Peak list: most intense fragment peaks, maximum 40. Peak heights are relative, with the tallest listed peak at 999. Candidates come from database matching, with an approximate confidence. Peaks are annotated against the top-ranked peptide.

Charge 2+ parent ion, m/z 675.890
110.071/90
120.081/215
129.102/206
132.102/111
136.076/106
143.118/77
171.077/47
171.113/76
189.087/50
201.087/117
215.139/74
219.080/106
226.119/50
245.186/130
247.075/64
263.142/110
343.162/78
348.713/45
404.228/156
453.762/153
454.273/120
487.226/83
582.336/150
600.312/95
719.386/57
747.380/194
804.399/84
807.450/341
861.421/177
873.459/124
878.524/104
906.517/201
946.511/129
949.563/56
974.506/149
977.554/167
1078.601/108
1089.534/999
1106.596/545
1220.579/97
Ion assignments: 132.102: y1; 245.186: y2; 582.336: b5; 807.450: b7; 404.228: b7++; 906.517: b8; 453.762: b8++; 977.554: b9; 1106.596: b10; 878.524: a8; 949.563: a9; 1078.601: a10
Hits: {"[Acetyl]-AALRQPQVAELL": "near certain, 99%"}
Formula: C60H103N17O18
Bonds covered: 6 of 11
Protein: Galactokinase (GALK1, P51570)
Residues: 2-13

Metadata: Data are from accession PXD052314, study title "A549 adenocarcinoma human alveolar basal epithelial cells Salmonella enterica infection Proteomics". The study's record names Escherichia coli and Homo sapiens. A549 cells infected with Salmonella enterica; MAPP proteasome-peptide isolation, proteasome pull-down and whole-cell extract; trypsin digestion for shotgun; label-free LC-MS/MS on Orbitrap Exploris 480. No digest: the peptides were measured without adding a protease. The peptide ions were fragmented by HCD; the mass spectrometer was Orbitrap Exploris 480.